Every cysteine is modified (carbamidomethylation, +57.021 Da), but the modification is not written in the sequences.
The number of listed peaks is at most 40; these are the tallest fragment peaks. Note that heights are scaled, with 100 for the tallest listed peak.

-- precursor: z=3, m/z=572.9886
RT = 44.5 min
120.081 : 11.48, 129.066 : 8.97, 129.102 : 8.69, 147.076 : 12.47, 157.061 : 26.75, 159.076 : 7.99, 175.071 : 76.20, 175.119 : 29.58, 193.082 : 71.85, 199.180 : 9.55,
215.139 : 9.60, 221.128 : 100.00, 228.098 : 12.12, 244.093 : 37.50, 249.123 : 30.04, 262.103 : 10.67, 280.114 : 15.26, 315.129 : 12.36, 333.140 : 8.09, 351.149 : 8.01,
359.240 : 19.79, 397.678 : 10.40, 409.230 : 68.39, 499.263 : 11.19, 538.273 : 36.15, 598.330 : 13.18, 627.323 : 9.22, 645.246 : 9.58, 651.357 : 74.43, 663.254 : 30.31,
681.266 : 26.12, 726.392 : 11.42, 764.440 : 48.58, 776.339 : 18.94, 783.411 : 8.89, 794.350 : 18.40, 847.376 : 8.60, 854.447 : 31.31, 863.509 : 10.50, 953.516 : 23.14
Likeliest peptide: AGVGAK(gg)GGAAVILEPHR
How sure: very high
Mods: a diglycine remnant of ubiquitin on K6
Elemental formula: C74H125N25O22
Calculated mass: 1715.9431 Da
Precursor error: +0.5 ppm
Explained intensity: 35%
Bond coverage: 9 of 16
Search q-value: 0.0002
From protein: rRNA 2'-O-methyltransferase fibrillarin (A0A0F7SJM5)
Position in protein: 79-95
Taxon: Phaffia rhodozyma
Neutral mass: 1715.944 Da
Peaks accounted for:
120.081 : 11.48 [?], 129.066 : 8.97 [b_2], 129.102 : 8.69 [?], 147.076 : 12.47 [?], 157.061 : 26.75 [?], 159.076 : 7.99 [?], 175.071 : 76.20 [?], 175.119 : 29.58 [y_1], 193.082 : 71.85 [?], 199.180 : 9.55 [?],
215.139 : 9.60 [?], 221.128 : 100.00 [?], 228.098 : 12.12 [?], 244.093 : 37.50 [?], 249.123 : 30.04 [?], 262.103 : 10.67 [?], 280.114 : 15.26 [?], 315.129 : 12.36 [?], 333.140 : 8.09 [?], 351.149 : 8.01 [?],
359.240 : 19.79 [?], 397.678 : 10.40 [?], 409.230 : 68.39 [y_3], 499.263 : 11.19 [?], 538.273 : 36.15 [y_4], 598.330 : 13.18 [b_6], 627.323 : 9.22 [?], 645.246 : 9.58 [?], 651.357 : 74.43 [y_5], 663.254 : 30.31 [?],
681.266 : 26.12 [?], 726.392 : 11.42 [?], 764.440 : 48.58 [y_6], 776.339 : 18.94 [?], 783.411 : 8.89 [b_9], 794.350 : 18.40 [?], 847.376 : 8.60 [?], 854.447 : 31.31 [b_10], 863.509 : 10.50 [y_7], 953.516 : 23.14 [b_11]

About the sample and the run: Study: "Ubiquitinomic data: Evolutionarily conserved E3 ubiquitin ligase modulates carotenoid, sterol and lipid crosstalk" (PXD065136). The biological material was derived from Phaffia rhodozyma. Recorded for this sample: strain: CBS 6938; genotype: wild type; material: cells; time: 12 h culture; extract: K-ε-GG ubiquitin remnant peptide enrichment. The protease used was trypsin. The peptide ions were fragmented by HCD; the mass spectrometer was Q Exactive HF-X.